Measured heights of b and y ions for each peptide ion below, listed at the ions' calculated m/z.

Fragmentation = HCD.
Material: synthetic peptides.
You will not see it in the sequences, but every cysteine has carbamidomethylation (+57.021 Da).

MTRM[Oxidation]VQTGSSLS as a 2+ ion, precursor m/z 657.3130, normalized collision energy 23
219.134 636 y2+
306.166 182 y3+
450.219 182 y5+
461.218 182 b8++
504.734 454 b9++
548.250 999 b10++
551.267 545 y6+
604.792 908 b11++
635.300 272 b5+
679.326 182 y7+
763.359 726 b6+
864.407 363 b7+
921.428 182 b8+
1008.460 454 b9+
1095.492 908 b10+

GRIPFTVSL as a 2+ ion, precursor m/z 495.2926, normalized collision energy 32
132.102 569 y1+
219.134 999 y2+
327.214 80 b3+
336.695 80 b6++
429.745 70 b8++
571.335 260 b5+
672.383 739 b6+
771.451 739 b7+
858.483 190 b8+

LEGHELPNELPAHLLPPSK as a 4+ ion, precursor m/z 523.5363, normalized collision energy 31
147.113 100 y1+
234.145 80 y2+
243.134 120 b2+
283.632 70 b5++
300.155 90 b3+
320.527 10 y9+++
331.198 140 y3+
340.174 30 b6++
388.701 50 b7++
396.242 270 y7++
428.250 999 y4+
431.761 50 y8++
437.214 140 b4+
445.722 60 b8++
471.601 270 y13+++
480.287 639 y9++
510.243 130 b9++
536.829 150 y10++
541.334 200 y5+
566.257 559 b5+
601.351 70 y11++
617.004 40 y17+++
649.011 10 b18+++
654.419 120 y6+
658.372 110 y12++
660.018 80 y18+++
679.341 699 b6+
706.898 130 y13++
719.360 30 b13++
763.440 40 y14++
775.902 30 b14++
776.394 50 b7+
791.477 90 y7+
832.444 30 b15++
862.515 60 y8+
890.437 100 b8+
959.567 330 y9+
1019.479 150 b9+
1072.651 20 y10+

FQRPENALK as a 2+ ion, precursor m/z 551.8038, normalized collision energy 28
147.113 599 y1+
260.197 200 y2+
386.690 200 b6++
422.209 599 b7++
432.235 133 b3+
445.277 133 y4+
478.751 133 b8++
658.331 133 b5+
671.372 133 y6+
772.374 200 b6+
843.411 999 b7+
956.495 999 b8+

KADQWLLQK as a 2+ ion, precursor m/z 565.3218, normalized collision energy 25
147.113 656 y1+
200.139 194 b2+
275.171 537 y2+
315.166 447 b3+
371.698 119 b6++
388.255 417 y3+
428.240 104 b7++
443.225 75 b4+
501.340 209 y4+
629.304 179 b5+
687.419 253 y5+
742.388 552 b6+
815.477 387 y6+
855.472 761 b7+
930.504 581 y7+
983.531 507 b8+
1001.541 999 y8+

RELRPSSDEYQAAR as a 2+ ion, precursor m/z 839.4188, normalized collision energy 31
737.358 500 y6+
752.363 166 b13++
761.368 999 y13++
941.480 333 b8+

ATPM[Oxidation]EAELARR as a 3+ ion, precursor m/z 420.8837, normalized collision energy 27
173.092 150 b2+
175.119 37 y1+
258.174 37 y4++
358.214 50 y6++
422.735 150 y7++
496.253 250 y8++
544.779 999 y9++
595.303 12 y10++

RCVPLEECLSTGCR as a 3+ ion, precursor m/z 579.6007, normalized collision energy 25
175.119 20 y1+
257.134 80 b4++
290.629 10 y5++
313.676 20 b5++
335.150 20 y2+
347.171 20 y6++
378.197 70 b6++
392.171 160 y3+
416.207 250 b3+
427.186 50 y7++
442.718 120 b7++
491.708 20 y8++
493.219 210 y4+
522.734 60 b8++
579.276 40 b9++
580.251 999 y5+
622.792 40 b10++
626.344 220 b5+
661.297 40 y11++
693.335 240 y6+
755.387 250 b6+
853.365 120 y7+
884.429 170 b7+
982.408 50 y8+
1044.460 120 b8+
1111.451 20 y9+
1157.544 10 b9+

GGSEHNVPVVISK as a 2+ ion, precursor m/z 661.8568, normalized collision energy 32
147.113 260 y1+
202.082 40 b3+
234.145 969 y2+
331.125 10 b4+
347.229 440 y3+
389.678 200 b8++
439.212 200 b9++
446.297 170 y4+
468.184 220 b5+
488.746 170 b10++
496.798 340 y9++
545.288 20 b11++
545.366 20 y5+
561.319 30 y10++
582.227 320 b6+
588.804 20 b12++
604.835 60 y11++
633.346 30 y12++
642.419 450 y6+
681.295 999 b7+
741.487 140 y7+
778.348 50 b8+
855.530 220 y8+
877.416 460 b9+
976.485 599 b10+
992.589 100 y9+
1089.569 210 b11+
1176.601 40 b12+

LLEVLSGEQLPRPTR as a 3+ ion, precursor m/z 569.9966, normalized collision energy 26
227.175 220 b2+
356.218 140 b3+
434.262 20 y7++
455.286 70 b4+
498.783 20 y8++
527.294 200 y9++
568.370 20 b5+
570.810 569 y10++
627.352 629 y11++
676.886 440 y12++
741.407 999 y13++
797.949 80 y14++

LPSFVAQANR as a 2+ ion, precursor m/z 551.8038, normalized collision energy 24
175.119 10 y1+
211.144 110 b2+
289.162 20 y2+
298.176 60 b3+
360.199 40 y3+
445.245 60 b4+
446.735 20 y8++
488.258 90 y4+
495.262 999 y9++
544.313 80 b5+
559.295 320 y5+
615.350 20 b6+
658.363 190 y6+
743.409 10 b7+
805.432 110 y7+
892.464 300 y8+
989.516 60 y9+

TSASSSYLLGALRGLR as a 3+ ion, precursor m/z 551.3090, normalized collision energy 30
175.119 20 y1+
189.087 150 b2+
260.124 20 b3+
347.156 10 b4+
371.738 20 y7++
428.280 30 y8++
484.822 50 y9++
566.353 100 y10++
609.870 190 y11++
653.385 350 y12++
696.902 739 y13++
732.420 999 y14++
775.936 250 y15++